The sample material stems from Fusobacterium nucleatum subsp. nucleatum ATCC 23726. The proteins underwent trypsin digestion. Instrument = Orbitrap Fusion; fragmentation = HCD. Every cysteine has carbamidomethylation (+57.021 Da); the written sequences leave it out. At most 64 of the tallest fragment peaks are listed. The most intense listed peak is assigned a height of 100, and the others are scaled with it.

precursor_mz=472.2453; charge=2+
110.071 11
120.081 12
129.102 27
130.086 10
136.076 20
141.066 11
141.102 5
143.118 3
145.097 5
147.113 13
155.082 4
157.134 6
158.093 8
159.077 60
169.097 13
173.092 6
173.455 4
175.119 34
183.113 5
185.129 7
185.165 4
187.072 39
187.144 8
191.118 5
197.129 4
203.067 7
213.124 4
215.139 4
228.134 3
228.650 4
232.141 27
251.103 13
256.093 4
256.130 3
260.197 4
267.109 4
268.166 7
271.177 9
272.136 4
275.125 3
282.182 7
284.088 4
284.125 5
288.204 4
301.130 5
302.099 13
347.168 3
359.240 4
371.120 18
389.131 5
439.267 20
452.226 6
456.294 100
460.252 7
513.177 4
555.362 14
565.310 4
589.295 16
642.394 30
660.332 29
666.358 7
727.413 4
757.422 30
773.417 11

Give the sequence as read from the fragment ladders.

Precursor (2+) at m/z 472.2453: neutral mass 942.476 Da.

y ions in order from the C-terminus, measured from water plus a proton (19.018):
y1 175.119: +156.101 = R
y2 288.204: +113.085 = L/I
y3 359.240: +71.036 = A
y4 456.294: +97.054 = P
y5 555.362: +99.068 = V
y6 642.394: +87.032 = S
y7 757.422: +115.028 = D
MH+ exceeds the last y ion by 186.06, corresponding to a gap consistent with W, or A + D, or E + G

In the b series, reading runs from the N-terminus and begins at a proton (1.007):
b? 187.072: +186.065 = a gap consistent with W, or A + D, or E + G
b? 302.099: +115.027 = D
b? 389.131: +87.032 = S

Result: <gap 186.065>DSVPALR, incomplete where a mass is shown. Mass does not tell L from I, so L stands for either.

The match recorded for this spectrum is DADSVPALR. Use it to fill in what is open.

DA weighs 186.064, for the gap of 186.065.
The peptide's calculated mass is 942.477 Da.

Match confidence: almost certain
Fragment ions: [(456.294, "y(4)"), (159.077, "a(2)"), (187.072, "b(2)"), (175.119, "y(1)"), (642.394, "y(6)"), (757.422, "y(7)"), (439.267, "y(4)-NH3"), (371.120, "b(4)-H2O"), (555.362, "y(5)"), (302.099, "b(3)"), (169.097, "internal-PA"), (271.177, "y(2)-NH3"), (158.093, "y(1)-NH3"), (268.166, "internal-VPA"), (282.182, "internal-PAL"), (185.129, "internal-AL"), (203.067, "internal-DS"), (157.134, "internal-AL-CO"), (389.131, "b(4)"), (141.102, "internal-PA-CO"), (284.088, "b(3)-H2O"), (359.240, "y(3)"), (288.204, "y(2)"), (228.650, "y(4)++"), (197.129, "internal-VP")]